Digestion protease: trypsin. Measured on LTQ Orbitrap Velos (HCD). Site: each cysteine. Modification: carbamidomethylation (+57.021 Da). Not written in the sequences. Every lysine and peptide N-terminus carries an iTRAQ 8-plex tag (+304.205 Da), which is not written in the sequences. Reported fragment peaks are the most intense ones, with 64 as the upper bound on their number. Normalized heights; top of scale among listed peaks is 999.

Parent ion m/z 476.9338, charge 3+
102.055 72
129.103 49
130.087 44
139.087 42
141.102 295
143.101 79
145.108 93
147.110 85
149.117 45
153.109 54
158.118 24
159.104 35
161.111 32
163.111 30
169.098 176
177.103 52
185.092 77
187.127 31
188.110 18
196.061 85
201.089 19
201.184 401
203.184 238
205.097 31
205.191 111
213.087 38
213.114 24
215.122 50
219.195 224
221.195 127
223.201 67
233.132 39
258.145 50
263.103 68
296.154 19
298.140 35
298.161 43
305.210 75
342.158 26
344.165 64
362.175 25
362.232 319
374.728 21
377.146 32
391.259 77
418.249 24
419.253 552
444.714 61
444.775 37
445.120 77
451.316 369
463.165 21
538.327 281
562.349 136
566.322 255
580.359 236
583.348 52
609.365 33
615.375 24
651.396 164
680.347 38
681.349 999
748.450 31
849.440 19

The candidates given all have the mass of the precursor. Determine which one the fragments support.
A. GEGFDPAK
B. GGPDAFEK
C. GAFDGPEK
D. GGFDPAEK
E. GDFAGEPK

Candidate D: GGFDPAEK.

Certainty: 0.99
Assigned peaks: [(451.32, "y1"), (580.36, "y2"), (651.40, "y3"), (748.45, "y4"), (374.73, "y4++"), (362.23, "b1"), (419.25, "b2"), (566.32, "b3"), (681.35, "b4"), (849.44, "b6"), (562.35, "y2-H2O"), (391.26, "a2"), (538.33, "a3"), (141.10, "int(PA-CO)"), (169.10, "int(PA)"), (177.10, "int(GF-CO)"), (185.09, "int(DP-CO)"), (201.09, "int(AE)"), (205.10, "int(GF)"), (213.09, "int(DP)"), (263.10, "int(FD)"), (298.14, "int(PAE)"), (102.06, "imm. E"), (305.21, "whole tag")]